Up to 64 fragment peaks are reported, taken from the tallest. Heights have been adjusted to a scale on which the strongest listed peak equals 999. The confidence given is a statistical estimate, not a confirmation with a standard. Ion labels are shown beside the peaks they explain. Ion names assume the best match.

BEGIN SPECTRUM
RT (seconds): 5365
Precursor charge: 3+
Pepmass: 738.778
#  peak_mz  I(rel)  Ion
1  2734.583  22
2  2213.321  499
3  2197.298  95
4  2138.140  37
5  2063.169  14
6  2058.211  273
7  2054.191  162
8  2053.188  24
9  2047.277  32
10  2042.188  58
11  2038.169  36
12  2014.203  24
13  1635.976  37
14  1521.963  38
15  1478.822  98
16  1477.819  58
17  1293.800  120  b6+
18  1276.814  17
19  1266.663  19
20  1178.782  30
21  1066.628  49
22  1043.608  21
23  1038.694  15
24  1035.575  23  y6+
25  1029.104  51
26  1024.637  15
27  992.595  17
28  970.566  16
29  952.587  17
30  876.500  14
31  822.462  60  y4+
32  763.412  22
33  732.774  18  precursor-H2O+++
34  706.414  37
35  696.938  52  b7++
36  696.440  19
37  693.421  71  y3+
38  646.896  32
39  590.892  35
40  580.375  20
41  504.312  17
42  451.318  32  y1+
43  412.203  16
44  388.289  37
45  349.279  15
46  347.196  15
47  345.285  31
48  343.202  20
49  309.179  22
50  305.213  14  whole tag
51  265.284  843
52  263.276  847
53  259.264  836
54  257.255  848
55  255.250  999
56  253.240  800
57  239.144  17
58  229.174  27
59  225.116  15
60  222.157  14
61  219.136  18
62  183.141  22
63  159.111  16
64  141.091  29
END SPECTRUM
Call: [TMTpro]-SK[TMTpro]ELLNVENQK[TMTpro] 90%
Calculated mass: 2213.3201 Da; Share of listed intensity explained: 5%; Neutral mass: 2213.312 Da; Order taken from the database: S1-L5, N9-Q10

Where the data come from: Sample from Cricetulus griseus. Sample details: run type: fraction series; strain: CHO-K1 GS; material: cells; extract: tryptic peptides, high pH reversed-phase fraction; fraction: fraction 3. Peptides were generated by digestion with trypsin. Mass spectrometer used: timsTOF Pro.